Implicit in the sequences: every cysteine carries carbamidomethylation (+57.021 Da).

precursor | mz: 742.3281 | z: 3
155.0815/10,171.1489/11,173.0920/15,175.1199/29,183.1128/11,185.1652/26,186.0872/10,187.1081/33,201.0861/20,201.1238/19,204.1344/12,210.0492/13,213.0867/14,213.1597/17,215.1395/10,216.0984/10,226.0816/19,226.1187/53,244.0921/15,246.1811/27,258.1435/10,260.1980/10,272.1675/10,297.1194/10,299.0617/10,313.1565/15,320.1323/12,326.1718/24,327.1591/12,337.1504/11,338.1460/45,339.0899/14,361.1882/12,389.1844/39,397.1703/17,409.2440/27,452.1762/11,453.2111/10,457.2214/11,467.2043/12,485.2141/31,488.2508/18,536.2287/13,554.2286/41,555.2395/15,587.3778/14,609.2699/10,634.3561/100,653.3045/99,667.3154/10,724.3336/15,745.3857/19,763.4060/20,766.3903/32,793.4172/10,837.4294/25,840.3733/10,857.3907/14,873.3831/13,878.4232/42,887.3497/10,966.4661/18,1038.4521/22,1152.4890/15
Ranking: unidentified

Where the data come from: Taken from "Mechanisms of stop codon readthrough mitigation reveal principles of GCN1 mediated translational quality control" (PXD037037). The study's record names Caenorhabditis elegans and Homo sapiens. Digestion enzyme: trypsin. MS instrument: Q Exactive HF | fragmentation: HCD.